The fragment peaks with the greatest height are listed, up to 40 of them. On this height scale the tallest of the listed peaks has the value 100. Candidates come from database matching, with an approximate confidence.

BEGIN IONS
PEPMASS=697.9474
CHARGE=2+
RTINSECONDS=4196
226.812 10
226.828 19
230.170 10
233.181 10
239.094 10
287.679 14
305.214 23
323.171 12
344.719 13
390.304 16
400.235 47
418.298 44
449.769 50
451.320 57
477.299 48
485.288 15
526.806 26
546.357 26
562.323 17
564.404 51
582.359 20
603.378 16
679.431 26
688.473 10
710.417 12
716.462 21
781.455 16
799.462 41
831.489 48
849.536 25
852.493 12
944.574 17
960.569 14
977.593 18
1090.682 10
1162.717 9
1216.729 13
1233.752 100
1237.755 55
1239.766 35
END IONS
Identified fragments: 451.320 -> y1, 564.404 -> y2, 831.489 -> b5, 418.298 -> b1, 679.431 -> y3, 546.357 -> b2, 849.536 -> y5, 305.214 -> cleaved tag, 716.462 -> b4, 977.593 -> y6, 944.574 -> b6, 390.304 -> a1, 603.378 -> b3, 960.569 -> y6-NH3
ID: [TMTpro]-LQGIDLK[TMTpro]
Match probability: 95%
Elemental formula: C51[13C]14H113N11[15N]4O17
Calculated monoisotopic mass: 1393.8790 Da
Precursor mass error: +0.9 ppm
Intensity explained: 39%
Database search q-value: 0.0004
Residues the ladder does not order: none

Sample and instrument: Peptides were generated by digestion with trypsin. Spectrometer: Orbitrap Fusion Lumos.